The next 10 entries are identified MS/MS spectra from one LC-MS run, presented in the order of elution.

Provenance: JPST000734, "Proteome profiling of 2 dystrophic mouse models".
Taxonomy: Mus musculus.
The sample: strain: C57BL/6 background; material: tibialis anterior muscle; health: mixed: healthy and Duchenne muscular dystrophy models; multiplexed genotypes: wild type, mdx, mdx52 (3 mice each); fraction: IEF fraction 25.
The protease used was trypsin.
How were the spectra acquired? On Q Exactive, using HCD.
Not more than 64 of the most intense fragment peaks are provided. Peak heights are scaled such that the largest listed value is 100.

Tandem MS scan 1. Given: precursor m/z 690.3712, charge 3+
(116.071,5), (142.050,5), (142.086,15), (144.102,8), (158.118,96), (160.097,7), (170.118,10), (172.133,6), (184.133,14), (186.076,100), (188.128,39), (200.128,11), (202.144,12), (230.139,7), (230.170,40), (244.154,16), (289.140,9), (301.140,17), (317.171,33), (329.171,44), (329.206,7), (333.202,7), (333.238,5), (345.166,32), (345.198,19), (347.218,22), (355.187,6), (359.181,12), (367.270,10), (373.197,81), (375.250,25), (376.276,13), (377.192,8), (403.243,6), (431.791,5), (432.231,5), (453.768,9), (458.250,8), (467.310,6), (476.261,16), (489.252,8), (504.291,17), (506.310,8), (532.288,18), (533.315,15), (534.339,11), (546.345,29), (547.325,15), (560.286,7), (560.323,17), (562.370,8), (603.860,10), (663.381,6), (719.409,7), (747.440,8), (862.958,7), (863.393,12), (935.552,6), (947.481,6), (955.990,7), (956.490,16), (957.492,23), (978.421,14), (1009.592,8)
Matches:
* [TMT6plex]-DSGASTDDSAAEK[TMT6plex]K[TMT6plex] (confidence 0.90)
Molecular formula: C77[13C]12H148N19[15N]3O33
Theoretical neutral mass: 2068.0893 Da
Share of listed intensity explained: 17%
Backbone bonds with an ion: 10 of 13
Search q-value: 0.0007
Source protein: Plexin domain-containing protein 2 (Plxdc2, Q9DC11)
Peaks accounted for: 230.170 [cleaved tag], 345.198 [b1], 367.270 [y2^2], 376.276 [y1], 431.791 [y3^2], 432.231 [b2], 467.310 [y4^2], 489.252 [b3], 546.345 [y6^2], 560.286 [b4], 603.860 [y7^2], 862.958 [y13^2], 863.393 [b7], 978.421 [b8]

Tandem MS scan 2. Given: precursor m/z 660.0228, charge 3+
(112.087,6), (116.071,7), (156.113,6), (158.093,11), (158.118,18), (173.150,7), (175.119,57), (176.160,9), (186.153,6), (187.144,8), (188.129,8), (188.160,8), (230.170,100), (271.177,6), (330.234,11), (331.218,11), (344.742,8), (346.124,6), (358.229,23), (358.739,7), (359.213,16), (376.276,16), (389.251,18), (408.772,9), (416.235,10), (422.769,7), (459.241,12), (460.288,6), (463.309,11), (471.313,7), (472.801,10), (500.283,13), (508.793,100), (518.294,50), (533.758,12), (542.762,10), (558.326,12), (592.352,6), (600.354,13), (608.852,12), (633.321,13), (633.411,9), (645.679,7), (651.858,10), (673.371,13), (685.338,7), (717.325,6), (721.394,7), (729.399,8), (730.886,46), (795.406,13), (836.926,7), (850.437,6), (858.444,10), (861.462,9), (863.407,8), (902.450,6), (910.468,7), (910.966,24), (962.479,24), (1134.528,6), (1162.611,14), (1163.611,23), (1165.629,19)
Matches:
* [TMT6plex]-EK[TMT6plex]QGDVTEDETIR (confidence 0.99)
Molecular formula: C77[13C]8H142N20[15N]2O31
Theoretical neutral mass: 1977.0420 Da
Share of listed intensity explained: 58%
Backbone bonds with an ion: 10 of 12
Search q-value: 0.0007
Source protein: Vacuolar protein-sorting-associated protein 36 (Vps36, Q91XD6)
Peaks accounted for: 112.087 [imm R-NH3], 158.093 [y1-NH3], 175.119 [y1], 230.170 [cleaved tag], 271.177 [y2-NH3], 331.218 [a1], 346.124 [int(TED)], 358.739 [b2^2], 359.213 [b1], 389.251 [y3], 422.769 [b3^2], 500.283 [y4-H2O], 508.793 [b5^2], 518.294 [y4], 558.326 [b6^2], 608.852 [b7^2], 633.321 [y5], 673.371 [b8^2], 730.886 [b9^2], 795.406 [b10^2], 836.926 [b11-H2O^2], 863.407 [y7], 962.479 [y8], 1134.528 [y10]

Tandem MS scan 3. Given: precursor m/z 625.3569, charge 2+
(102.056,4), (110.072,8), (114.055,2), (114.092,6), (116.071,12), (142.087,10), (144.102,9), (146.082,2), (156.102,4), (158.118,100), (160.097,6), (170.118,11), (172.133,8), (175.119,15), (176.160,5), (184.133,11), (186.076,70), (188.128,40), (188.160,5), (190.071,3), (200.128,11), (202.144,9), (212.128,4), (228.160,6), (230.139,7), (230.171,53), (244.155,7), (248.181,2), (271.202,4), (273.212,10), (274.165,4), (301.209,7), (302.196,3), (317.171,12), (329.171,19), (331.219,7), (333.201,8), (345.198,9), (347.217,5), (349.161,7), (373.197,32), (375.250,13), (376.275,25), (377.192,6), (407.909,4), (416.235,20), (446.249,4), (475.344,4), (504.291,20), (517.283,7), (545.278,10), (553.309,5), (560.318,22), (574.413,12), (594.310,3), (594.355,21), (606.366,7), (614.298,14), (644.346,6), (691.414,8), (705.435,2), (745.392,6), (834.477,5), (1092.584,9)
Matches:
* [TMT6plex]-ADEVTEK[TMT6plex] (confidence 0.90)
Molecular formula: C48[13C]8H94N10[15N]2O19
Theoretical neutral mass: 1248.6967 Da
Share of listed intensity explained: 21%
Backbone bonds with an ion: 6 of 6
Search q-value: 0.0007
Source protein: Caveolin-1 (Cav1, P49817)
Peaks accounted for: 102.056 [imm E], 230.171 [cleaved tag], 273.212 [a1], 301.209 [b1], 376.275 [y1], 416.235 [b2], 517.283 [a3], 545.278 [b3], 606.366 [y3], 644.346 [b4], 705.435 [y4], 745.392 [b5], 834.477 [y5]

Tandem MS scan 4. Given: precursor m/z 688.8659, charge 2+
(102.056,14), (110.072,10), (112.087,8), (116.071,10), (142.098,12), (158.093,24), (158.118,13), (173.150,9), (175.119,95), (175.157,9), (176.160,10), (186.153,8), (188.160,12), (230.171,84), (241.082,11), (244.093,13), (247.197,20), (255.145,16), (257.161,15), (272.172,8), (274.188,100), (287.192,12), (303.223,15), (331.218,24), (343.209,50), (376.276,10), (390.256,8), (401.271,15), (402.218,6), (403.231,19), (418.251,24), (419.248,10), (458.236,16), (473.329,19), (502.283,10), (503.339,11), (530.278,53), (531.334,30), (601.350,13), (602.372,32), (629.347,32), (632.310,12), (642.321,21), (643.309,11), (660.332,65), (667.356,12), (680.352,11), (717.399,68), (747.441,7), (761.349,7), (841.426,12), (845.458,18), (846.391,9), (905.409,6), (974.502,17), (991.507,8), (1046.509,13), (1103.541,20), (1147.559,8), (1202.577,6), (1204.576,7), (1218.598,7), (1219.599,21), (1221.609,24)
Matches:
* [TMT6plex]-TSLADQEEVR (confidence 0.99)
Molecular formula: C54[13C]4H98N15[15N]O22
Theoretical neutral mass: 1375.7146 Da
Share of listed intensity explained: 59%
Backbone bonds with an ion: 9 of 9
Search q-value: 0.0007
Source protein: Phospholipid-transporting ATPase IA (Atp8a1, P70704)
Peaks accounted for: 102.056 [imm E], 112.087 [imm R-NH3], 158.093 [y1-NH3], 175.119 [y1], 230.171 [cleaved tag], 244.093 [int(DQ)], 257.161 [y2-NH3], 274.188 [y2], 303.223 [a1], 331.218 [b1], 390.256 [a2], 403.231 [y3], 418.251 [b2], 503.339 [a3], 531.334 [b3], 602.372 [b4], 642.321 [y5-H2O], 643.309 [y5-NH3], 660.332 [y5], 680.352 [prec-NH3^2], 717.399 [b5], 845.458 [b6], 846.391 [y7], 974.502 [b7], 1046.509 [y9], 1103.541 [b8]

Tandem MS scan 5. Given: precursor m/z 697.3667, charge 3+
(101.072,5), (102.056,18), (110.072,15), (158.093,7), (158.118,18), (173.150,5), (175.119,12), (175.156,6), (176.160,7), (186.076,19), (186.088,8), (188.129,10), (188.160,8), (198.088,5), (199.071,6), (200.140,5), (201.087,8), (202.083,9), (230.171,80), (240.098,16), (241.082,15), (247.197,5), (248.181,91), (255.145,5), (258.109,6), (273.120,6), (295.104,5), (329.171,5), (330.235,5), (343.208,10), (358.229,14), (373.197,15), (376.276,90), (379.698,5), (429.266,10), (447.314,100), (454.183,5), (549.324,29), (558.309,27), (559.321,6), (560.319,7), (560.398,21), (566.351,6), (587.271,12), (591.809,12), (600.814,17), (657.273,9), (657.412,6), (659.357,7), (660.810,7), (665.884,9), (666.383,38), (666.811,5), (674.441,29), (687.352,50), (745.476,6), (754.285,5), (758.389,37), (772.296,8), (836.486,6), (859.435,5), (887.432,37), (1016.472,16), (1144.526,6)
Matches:
* [TMT6plex]-QAEEAEEQSNANLAK[TMT6plex] (confidence 0.99)
Molecular formula: C81[13C]8H146N22[15N]2O33
Theoretical neutral mass: 2089.0693 Da
Share of listed intensity explained: 58%
Backbone bonds with an ion: 13 of 14
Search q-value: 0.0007
Source protein: Myosin-8 (Myh8, P13542)
Peaks accounted for: 101.072 [imm Q], 102.056 [imm E], 158.093 [int(NA-CO)], 186.088 [int(NA)], 201.087 [int(AE)], 202.083 [int(SN)], 230.171 [cleaved tag], 240.098 [int(EQ-H2O)], 258.109 [int(EQ)], 273.120 [int(SNA)], 330.235 [a1], 358.229 [b1], 376.276 [y1], 429.266 [b2], 447.314 [y2], 558.309 [b3], 560.398 [y3], 657.412 [y4-NH3], 659.357 [a4], 674.441 [y4], 687.352 [b4], 745.476 [y5], 758.389 [b5], 859.435 [a6], 887.432 [b6], 1016.472 [b7], 1144.526 [b8]

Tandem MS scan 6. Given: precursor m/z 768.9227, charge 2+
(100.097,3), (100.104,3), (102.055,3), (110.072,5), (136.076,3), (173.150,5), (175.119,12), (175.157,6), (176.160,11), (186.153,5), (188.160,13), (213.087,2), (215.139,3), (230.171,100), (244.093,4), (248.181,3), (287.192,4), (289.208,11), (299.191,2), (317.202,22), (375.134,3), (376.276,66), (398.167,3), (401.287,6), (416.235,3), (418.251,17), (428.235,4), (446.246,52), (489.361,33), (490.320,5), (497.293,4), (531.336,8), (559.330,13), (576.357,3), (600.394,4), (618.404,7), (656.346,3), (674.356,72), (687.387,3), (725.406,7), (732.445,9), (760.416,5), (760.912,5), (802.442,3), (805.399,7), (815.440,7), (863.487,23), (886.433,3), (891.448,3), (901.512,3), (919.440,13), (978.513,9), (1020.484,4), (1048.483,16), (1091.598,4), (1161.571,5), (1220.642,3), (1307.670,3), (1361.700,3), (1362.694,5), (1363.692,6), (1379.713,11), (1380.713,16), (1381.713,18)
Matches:
* [TMT6plex]-SEIDMNEIK[TMT6plex] (confidence 0.99)
Molecular formula: C60[13C]8H115N13[15N]2O22S
Theoretical neutral mass: 1535.8271 Da
Share of listed intensity explained: 72%
Backbone bonds with an ion: 8 of 8
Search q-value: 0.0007
Source protein: Annexin A1 (Anxa1, P10107)
Peaks accounted for: 102.055 [imm E], 230.171 [cleaved tag], 244.093 [int(NE)], 289.208 [a1], 317.202 [b1], 375.134 [int(MNE)], 376.276 [y1], 418.251 [a2], 428.235 [b2-H2O], 446.246 [b2], 489.361 [y2], 531.336 [a3], 559.330 [b3], 600.394 [y3-H2O], 618.404 [y3], 656.346 [b4-H2O], 674.356 [b4], 732.445 [y4], 805.399 [b5], 863.487 [y5], 891.448 [a6], 919.440 [b6], 978.513 [y6], 1020.484 [a7], 1048.483 [b7], 1091.598 [y7], 1161.571 [b8], 1220.642 [y8]

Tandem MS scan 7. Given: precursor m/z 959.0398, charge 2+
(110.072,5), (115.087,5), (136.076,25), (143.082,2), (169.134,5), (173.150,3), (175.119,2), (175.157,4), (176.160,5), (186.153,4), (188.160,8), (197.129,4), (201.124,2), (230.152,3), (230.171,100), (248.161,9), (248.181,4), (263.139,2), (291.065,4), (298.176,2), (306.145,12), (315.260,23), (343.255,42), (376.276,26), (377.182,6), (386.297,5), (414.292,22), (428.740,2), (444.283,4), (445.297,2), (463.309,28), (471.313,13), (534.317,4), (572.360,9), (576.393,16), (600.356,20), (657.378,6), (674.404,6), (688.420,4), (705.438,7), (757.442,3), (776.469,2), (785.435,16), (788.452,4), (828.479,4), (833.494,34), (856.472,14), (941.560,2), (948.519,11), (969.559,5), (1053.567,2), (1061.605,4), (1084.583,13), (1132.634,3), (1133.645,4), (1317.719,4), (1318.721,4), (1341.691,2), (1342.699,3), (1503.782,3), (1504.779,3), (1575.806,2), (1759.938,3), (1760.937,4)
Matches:
* [TMT6plex]-LAGEGQAIDGAELSK[TMT6plex] (confidence 0.99)
Molecular formula: C77[13C]8H143N19[15N]2O28
Theoretical neutral mass: 1916.0621 Da
Share of listed intensity explained: 75%
Backbone bonds with an ion: 14 of 14
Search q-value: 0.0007
Source protein: WD repeat-containing protein 37 (Wdr37, Q8CBE3)
Peaks accounted for: 201.124 [int(LS)], 230.171 [cleaved tag], 315.260 [a1], 343.255 [b1], 376.276 [y1], 386.297 [a2], 414.292 [b2], 445.297 [y2-H2O], 463.309 [y2], 471.313 [b3], 572.360 [a4], 576.393 [y3], 600.356 [b4], 657.378 [b5], 705.438 [y4], 757.442 [a6], 776.469 [y5], 785.435 [b6], 828.479 [a7], 833.494 [y6], 856.472 [b7], 941.560 [a8], 948.519 [y7], 969.559 [b8], 1061.605 [y8], 1084.583 [b9], 1132.634 [y9], 1133.645 [y9+i], 1317.719 [y11], 1318.721 [y11+i], 1341.691 [b12], 1503.782 [y13], 1504.779 [y13+i]

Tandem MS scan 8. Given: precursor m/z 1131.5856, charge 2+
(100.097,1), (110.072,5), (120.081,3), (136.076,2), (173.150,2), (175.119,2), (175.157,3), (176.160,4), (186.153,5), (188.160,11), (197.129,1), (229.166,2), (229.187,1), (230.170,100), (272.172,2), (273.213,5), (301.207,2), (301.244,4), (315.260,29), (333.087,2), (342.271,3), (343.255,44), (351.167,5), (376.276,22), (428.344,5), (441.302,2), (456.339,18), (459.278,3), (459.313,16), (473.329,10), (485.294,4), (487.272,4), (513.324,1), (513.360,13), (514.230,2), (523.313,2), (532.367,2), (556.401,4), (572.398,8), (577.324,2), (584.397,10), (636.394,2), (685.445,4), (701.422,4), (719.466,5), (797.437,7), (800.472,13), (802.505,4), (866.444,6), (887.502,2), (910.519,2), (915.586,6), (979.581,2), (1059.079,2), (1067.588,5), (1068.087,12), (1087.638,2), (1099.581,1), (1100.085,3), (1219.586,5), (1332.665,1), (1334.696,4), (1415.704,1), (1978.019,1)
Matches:
* [TMT6plex]-IIGATDSC[Carbamidomethyl]GDLM[Oxidation]FLM[Oxidation]K[TMT6plex] (confidence 0.99)
Molecular formula: C92[13C]8H166N20[15N]2O30S3
Theoretical neutral mass: 2261.1511 Da
Share of listed intensity explained: 69%
Backbone bonds with an ion: 12 of 15
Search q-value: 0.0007
Source protein: Chromobox protein homolog 5 (Cbx5, Q61686)
Peaks accounted for: 120.081 [imm F], 230.170 [cleaved tag], 315.260 [a1], 333.087 [int(C[Carbamidomethyl]GD)], 343.255 [b1], 376.276 [y1], 428.344 [a2], 456.339 [b2], 459.313 [y2-CH4SO], 513.360 [b3], 523.313 [y2], 556.401 [a4], 572.398 [y3-CH4SO], 584.397 [b4], 636.394 [y3], 685.445 [b5], 719.466 [y4-CH4SO], 800.472 [b6], 887.502 [b7], 979.581 [y6-CH4SO], 1099.581 [prec-CH4SO^2], 1100.085 [prec-CH4SO^2+i], 1219.586 [b10], 1332.665 [b11], 1415.704 [b12-CH4SO]

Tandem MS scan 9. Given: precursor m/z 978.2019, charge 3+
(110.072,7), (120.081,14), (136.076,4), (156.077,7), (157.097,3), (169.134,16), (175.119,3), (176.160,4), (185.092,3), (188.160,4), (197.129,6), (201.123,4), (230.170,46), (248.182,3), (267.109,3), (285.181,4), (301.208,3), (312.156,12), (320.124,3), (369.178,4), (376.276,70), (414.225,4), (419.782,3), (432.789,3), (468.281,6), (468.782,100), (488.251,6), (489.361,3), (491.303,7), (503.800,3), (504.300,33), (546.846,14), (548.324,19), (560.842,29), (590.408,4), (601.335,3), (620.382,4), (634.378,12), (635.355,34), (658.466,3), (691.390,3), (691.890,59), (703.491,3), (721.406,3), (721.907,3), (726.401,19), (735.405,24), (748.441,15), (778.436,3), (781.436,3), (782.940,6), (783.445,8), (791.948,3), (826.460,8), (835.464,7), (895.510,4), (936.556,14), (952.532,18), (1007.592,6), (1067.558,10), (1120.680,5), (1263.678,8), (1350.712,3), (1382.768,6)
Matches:
* [TMT6plex]-AK[TMT6plex]YDAIFDSLSPVDGFLSGDK[TMT6plex] (confidence 0.99)
Molecular formula: C126[13C]12H213N26[15N]3O40
Theoretical neutral mass: 2931.5838 Da
Share of listed intensity explained: 86%
Backbone bonds with an ion: 18 of 20
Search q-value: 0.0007
Source protein: Epidermal growth factor receptor substrate 15 (Eps15, P42567)
Peaks accounted for: 120.081 [imm F], 136.076 [imm Y], 157.097 [int(SP-CO)], 169.134 [int(PV-CO)], 185.092 [int(SP)], 197.129 [int(PV)], 201.123 [int(SL)], 230.170 [cleaved tag], 301.208 [b1], 312.156 [int(PVD)], 320.124 [int(DGF)], 369.178 [int(PVDG)], 376.276 [y1], 468.782 [b4^2], 491.303 [y2], 504.300 [b5^2], 548.324 [y3], 560.842 [b6^2], 634.378 [b7^2], 635.355 [y4], 658.466 [b2], 691.890 [b8^2], 726.401 [b9-H2O^2], 735.405 [b9^2], 748.441 [y5], 782.940 [b10-H2O^2], 783.445 [b10-H2O^2+i], 791.948 [b10^2], 826.460 [b11-H2O^2], 835.464 [b11^2], 895.510 [y6], 936.556 [b4], 952.532 [y7], 1007.592 [b5], 1067.558 [y8], 1120.680 [b6], 1263.678 [y10], 1350.712 [y11], 1382.768 [b8]

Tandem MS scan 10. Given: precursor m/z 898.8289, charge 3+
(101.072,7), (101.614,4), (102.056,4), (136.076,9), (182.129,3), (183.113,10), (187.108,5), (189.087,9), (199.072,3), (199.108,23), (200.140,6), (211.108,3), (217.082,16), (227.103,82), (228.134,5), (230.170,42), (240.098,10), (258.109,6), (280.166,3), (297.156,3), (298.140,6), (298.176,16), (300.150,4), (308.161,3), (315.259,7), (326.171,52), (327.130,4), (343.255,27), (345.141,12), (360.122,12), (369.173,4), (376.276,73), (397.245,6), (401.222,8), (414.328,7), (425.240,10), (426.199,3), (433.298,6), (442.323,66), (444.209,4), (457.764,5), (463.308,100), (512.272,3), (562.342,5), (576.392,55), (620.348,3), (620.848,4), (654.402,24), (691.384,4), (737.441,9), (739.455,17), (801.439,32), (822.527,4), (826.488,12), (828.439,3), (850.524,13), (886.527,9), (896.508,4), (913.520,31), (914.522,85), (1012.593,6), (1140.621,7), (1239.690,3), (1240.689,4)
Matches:
* [TMT6plex]-LVPDM[Oxidation]IPEVVSEQVSSYLSK[TMT6plex] (confidence 0.99)
Molecular formula: C115[13C]8H202N24[15N]2O38S
Theoretical neutral mass: 2693.4603 Da
Share of listed intensity explained: 90%
Backbone bonds with an ion: 14 of 19
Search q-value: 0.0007
Source protein: Cytosolic non-specific dipeptidase (Cndp2, Q9D1A2)
Peaks accounted for: 101.072 [imm Q], 102.056 [imm E], 136.076 [imm Y], 187.108 [int(VS)], 189.087 [int(SE-CO)], 199.072 [int(SE-H2O)], 199.108 [int(PE-CO)], 200.140 [int(QV-CO)], 217.082 [int(SE)], 227.103 [int(PE)], 228.134 [int(QV)], 230.170 [cleaved tag], 240.098 [int(EQ-H2O)], 258.109 [int(EQ)], 308.161 [int(PEV-H2O)], 315.259 [a1], 326.171 [int(PEV)], 327.130 [int(SEQ-H2O)], 343.255 [b1], 345.141 [int(SEQ)], 360.122 [int(PDM[Oxidation])], 376.276 [y1], 414.328 [a2], 425.240 [int(PEVV)], 442.323 [b2], 444.209 [int(VSEQ)], 463.308 [y2], 512.272 [int(PEVVS)], 576.392 [y3], 654.402 [b4], 737.441 [b5-CH4SO], 739.455 [y4], 801.439 [b5], 826.488 [y5], 850.524 [b6-CH4SO], 886.527 [a6], 896.508 [b6-H2O], 913.520 [y6], 914.522 [b6], 1012.593 [y7], 1140.621 [b8], 1239.690 [b9], 1240.689 [b9+i]